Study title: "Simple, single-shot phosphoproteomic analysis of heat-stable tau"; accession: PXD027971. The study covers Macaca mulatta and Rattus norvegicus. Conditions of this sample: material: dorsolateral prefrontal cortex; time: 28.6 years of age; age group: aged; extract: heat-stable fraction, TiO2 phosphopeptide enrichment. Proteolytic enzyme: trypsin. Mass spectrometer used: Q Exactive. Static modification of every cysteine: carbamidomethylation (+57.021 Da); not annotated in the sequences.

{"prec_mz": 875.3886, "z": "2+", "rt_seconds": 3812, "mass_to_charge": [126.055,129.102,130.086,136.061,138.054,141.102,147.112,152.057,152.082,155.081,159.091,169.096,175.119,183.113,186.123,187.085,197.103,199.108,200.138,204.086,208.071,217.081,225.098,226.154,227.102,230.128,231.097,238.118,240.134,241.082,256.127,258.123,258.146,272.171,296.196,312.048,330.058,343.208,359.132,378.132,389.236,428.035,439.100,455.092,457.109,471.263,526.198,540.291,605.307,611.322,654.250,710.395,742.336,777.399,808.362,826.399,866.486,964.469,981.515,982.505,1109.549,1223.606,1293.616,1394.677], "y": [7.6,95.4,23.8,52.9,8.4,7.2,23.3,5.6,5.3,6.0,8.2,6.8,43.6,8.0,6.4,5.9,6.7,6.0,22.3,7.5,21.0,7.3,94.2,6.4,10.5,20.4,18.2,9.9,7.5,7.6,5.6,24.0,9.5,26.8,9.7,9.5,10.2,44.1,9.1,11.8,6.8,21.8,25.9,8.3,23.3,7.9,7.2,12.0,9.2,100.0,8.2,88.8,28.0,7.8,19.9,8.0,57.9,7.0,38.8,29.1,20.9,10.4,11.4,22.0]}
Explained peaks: 175.119 y1 +R, 343.208 y3 +PA, 471.263 y4 +Q, 808.362 y7 +VAS[Phospho], 964.469 y9 +GV, 258.123 b2 +AW, 540.291 y5-H3PO4, 611.322 y6-H3PO4, 710.395 y7-H3PO4, 866.486 y9-H3PO4, 981.515 y10-H3PO4, 1109.549 y11-H3PO4, 1223.606 y12-H3PO4, 1394.677 y14-H3PO4, 526.198 b5-NH3, 654.250 b6-NH3, 230.128 a2, 826.399 precursor-H3PO4(2+), 141.102 internal PA-CO, 169.096 internal PA, 159.091 immonium W
Proposed peptide: AWGNNQDGVVAS[Phospho]QPAR
Probability: 99%
PTMs: phosphorylation on S12 | Precursor mass error: -0.3 ppm | Matched intensity: 43% | Cleavages seen: 6 of 15 | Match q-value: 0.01 | Observed mass: 1748.763 Da